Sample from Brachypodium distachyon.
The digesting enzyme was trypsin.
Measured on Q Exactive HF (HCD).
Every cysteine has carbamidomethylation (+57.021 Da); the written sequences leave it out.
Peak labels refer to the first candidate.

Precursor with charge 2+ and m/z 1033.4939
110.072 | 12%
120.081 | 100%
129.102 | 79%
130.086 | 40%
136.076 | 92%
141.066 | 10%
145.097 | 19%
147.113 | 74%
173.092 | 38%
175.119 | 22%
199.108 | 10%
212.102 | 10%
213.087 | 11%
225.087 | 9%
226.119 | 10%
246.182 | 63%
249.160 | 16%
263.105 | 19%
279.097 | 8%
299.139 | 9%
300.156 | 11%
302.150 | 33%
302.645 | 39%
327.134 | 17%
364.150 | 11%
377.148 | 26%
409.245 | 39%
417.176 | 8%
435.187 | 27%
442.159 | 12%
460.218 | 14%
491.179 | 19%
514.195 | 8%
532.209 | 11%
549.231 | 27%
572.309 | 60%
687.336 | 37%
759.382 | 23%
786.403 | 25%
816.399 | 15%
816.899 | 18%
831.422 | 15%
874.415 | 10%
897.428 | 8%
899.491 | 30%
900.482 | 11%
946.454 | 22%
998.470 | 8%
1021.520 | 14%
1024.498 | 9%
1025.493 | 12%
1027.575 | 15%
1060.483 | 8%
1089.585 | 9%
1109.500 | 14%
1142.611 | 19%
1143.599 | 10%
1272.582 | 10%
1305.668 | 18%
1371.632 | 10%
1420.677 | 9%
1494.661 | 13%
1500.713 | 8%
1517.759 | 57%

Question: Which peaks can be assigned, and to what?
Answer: 120.081: Imm-F | 136.076: Imm-Y | 129.102: y_1-H2O | 147.113: y_1 | 246.182: y_2 | 572.309: y_4 | 1517.759: y_12 | 130.086: y_1-NH3 | 409.245: y_3 | 173.092: b_2 | 687.336: y_5 | 302.150: b_3-H2O | 899.491: y_7 | 435.187: b_4 | 549.231: b_5 | 377.148: internal FDN | 786.403: y_6 | 759.382: y_12++ | 1142.611: y_9 | 491.179: internal PDYD | 263.105: internal FD | 145.097: a_2 | 816.899: y_13++ iso1 | 1305.668: y_10 | 327.134: internal YY | 1027.575: y_8 | 816.399: y_13++ | 1494.661: b_13 | 442.159: internal N(deam)YY | 532.209: b_5-NH3 | 213.087: internal PD | 364.150: internal TFD | 212.102: internal NP | 299.139: internal YY-CO | 1024.498: parent-H2O++ | 1500.713: y_12-NH3 | 417.176: b_4-H2O | 279.097: internal DY

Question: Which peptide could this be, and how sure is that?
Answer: ATFDNPDYDKLVN(deam)YYVK
Conf.: confident

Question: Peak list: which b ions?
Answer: b2, b4, b5 and b13.

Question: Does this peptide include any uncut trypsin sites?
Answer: Yes: after K10 (1 in all).

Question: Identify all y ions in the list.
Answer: y1, y2, y3, y4, y5, y6, y7, y8, y9, y10, y12 and y13.